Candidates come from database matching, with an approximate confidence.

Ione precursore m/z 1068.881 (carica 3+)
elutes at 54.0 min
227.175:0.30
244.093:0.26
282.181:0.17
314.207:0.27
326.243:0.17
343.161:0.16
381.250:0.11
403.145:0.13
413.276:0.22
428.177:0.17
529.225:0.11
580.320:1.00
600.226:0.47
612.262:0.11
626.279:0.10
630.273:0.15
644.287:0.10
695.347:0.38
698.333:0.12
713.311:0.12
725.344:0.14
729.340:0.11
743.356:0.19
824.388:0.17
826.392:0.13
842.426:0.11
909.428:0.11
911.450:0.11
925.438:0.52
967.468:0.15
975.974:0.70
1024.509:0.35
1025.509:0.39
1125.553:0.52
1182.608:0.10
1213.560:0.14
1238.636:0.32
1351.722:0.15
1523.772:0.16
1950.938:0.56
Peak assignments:
- y5, 580.320
- y6, 695.347
- y7, 824.388
- y8, 925.438
- y9, 1024.509
- y10, 1125.553
- y11, 1238.636
- y14, 1523.772
- y18, 1950.938
- y18²⁺, 975.974
- y19²⁺, 1025.509
- b6, 644.287
- b7, 743.356
- b8, 842.426
- y18-NH3²⁺, 967.468
- b6-H2O, 626.279
- b7-H2O, 725.344
- b9-H2O, 911.450
- internal LI, 227.175
- internal DQ, 244.093
- internal SLI, 314.207
- internal LIV, 326.243
- internal DQV, 343.161
- internal TGED, 403.145
- internal VSLI, 413.276
- internal PSNE, 428.177
- internal PSNEGD, 600.226
Assignment: LTGEDQVVSLIVPSNEGDILTVTEN[Deamidated]GYGKR
Confidence: 0.90
Elemental formula: C138H226N36O51
Calculated mass: 3203.6198 Da
Backbone bonds with an ion: 13 of 29
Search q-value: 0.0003
Measured neutral mass: 3203.621 Da
Order not fixed by the main ion series: L1-Q6, S9-I11, P13-E16, G17-I19, G26-R30

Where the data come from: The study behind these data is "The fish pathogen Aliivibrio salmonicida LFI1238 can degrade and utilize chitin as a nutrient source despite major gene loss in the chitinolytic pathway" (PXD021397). Species of origin: Aliivibrio salmonicida LFI1238. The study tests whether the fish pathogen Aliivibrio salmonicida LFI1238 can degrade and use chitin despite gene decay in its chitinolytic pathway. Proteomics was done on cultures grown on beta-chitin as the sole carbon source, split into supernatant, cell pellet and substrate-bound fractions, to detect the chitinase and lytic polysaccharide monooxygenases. Experimental condition: strain: LFI1238; medium: minimal medium with 1% beta-chitin as sole carbon source; time: mid-exponential phase. Peptides were produced with trypsin as the protease. Instrument = Q Exactive; fragmentation = HCD.